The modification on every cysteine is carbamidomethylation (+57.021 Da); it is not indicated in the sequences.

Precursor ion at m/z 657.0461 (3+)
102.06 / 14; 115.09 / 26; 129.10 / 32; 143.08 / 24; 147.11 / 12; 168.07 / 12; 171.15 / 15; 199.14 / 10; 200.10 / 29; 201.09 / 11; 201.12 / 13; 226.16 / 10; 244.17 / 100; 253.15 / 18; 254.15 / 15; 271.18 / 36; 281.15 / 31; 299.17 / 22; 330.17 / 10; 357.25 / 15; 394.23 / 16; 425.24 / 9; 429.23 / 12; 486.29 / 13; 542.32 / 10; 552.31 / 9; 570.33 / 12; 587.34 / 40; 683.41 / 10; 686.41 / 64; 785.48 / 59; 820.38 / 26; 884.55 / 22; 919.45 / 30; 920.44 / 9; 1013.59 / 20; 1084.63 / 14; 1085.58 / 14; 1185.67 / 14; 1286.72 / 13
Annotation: y(1) at 147.11 | y(2) at 244.17 | y(3) at 357.25 | y(4) at 486.29 | y(5) at 587.34 | y(6) at 686.41 | y(7) at 785.48 | y(8) at 884.55 | y(9) at 1013.59 | y(10) at 1084.63 | y(11) at 1185.67 | y(12) at 1286.72 | b(2) at 143.08 | b(3) at 200.10 | b(4) at 299.17 | b(7) at 570.33 | b(8) at 683.41 | b(12) at 1085.58 | y(1)-18 at 129.10 | y(2)-18 at 226.16 | b(7)-18 at 552.31 | a(2) at 115.09 | a(4) at 271.18 | internal VV-28 at 171.15 | internal VV at 199.14 | internal AE at 201.09 | internal SL at 201.12 | internal VTE at 330.17 | internal VVTE at 429.23 | imm(E) at 102.06
Peptide matches:
1) AAGVASLLTTAEVVVTEIPK, 0.99
Chemical formula: C88H153N21O29; Theoretical neutral mass: 1968.1143 Da; Precursor error: +1.1 ppm; Bonds covered: 16 of 19; Observed mass: 1968.116 Da

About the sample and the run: Organism of origin: Homo sapiens. Conditions of this sample: material: saliva; clinical group: healthy; fraction: 7. Precursors were fragmented using HCD.